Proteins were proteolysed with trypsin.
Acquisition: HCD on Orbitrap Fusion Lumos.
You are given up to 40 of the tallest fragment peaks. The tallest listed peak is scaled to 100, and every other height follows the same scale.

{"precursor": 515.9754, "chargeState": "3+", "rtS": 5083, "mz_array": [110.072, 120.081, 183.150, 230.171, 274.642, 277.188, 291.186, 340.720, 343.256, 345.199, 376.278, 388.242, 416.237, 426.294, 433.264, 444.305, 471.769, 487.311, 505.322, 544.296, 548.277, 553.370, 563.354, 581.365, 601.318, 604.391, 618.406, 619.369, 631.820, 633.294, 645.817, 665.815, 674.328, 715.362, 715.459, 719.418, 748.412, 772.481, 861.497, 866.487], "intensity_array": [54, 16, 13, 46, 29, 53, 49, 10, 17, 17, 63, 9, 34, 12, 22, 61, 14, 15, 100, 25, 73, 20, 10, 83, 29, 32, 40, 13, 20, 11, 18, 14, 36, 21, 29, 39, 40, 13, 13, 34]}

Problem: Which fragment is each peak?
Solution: 376.278 = y1, 505.322 = y2, 604.391 = y3, 719.418 = y4, 866.487 = y5, 343.256 = b1, 444.305 = b2, 581.365 = b3, 291.186 = b3++, 340.720 = b4++, 471.769 = b6++, 487.311 = y2-H2O, 426.294 = b2-H2O, 563.354 = b3-H2O, 553.370 = a3, 110.072 = Imm-H, 120.081 = Imm-F, 230.171 = intact tag

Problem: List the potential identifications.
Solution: [+229.1629]-ITHVFDVEK[+229.1629]
Match probability: 99%